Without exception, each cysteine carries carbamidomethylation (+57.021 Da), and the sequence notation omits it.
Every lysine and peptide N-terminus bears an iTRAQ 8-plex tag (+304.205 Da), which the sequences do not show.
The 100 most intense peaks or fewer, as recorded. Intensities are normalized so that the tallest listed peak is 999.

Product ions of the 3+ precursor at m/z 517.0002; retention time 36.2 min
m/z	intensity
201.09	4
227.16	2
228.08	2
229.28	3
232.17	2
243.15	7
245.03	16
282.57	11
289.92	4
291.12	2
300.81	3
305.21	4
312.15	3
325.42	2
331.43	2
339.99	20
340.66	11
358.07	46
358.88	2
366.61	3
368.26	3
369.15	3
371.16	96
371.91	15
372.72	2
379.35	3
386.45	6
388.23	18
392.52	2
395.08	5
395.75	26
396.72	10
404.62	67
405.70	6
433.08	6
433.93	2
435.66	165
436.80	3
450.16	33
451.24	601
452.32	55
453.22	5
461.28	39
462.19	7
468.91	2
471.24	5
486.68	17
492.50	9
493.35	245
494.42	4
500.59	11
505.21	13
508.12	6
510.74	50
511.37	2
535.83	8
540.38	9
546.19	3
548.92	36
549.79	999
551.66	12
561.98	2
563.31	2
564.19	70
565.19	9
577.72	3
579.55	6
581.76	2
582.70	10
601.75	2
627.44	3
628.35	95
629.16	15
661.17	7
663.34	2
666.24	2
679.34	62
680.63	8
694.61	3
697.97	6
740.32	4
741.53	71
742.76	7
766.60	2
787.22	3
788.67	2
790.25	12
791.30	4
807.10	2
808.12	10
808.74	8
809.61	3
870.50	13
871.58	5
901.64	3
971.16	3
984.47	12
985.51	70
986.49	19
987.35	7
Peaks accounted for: 371.16 b4^2+, 395.75 y4-H2O^2+, 404.62 y4^2+, 435.66 b5^2+, 451.24 y1, 461.28 y5^2+, 493.35 b6^2+, 549.79 b7^2+, 564.19 y2, 565.19 y2 isotope, 628.35 b3, 629.16 b3 isotope, 679.34 y3, 741.53 b4, 985.51 b6, 986.49 b6 isotope
Sequence: PLIIEDLK, near certain, 99%
Modified residues: only the fixed ones | Formula: C58[13C]14H125N15[15N]2O19 | Precursor error: +2.6 ppm | Matched intensity: 80% | Backbone bonds with an ion: 5 of 7 | Observed mass: 1547.979 Da

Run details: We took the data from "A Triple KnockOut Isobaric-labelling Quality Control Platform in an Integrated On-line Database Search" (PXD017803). The sample was taken from Saccharomyces cerevisiae. Proteolysis was carried out with trypsin. The peptide ions were fragmented by CID. MS2 resolution: low (0.5 m/z tolerance).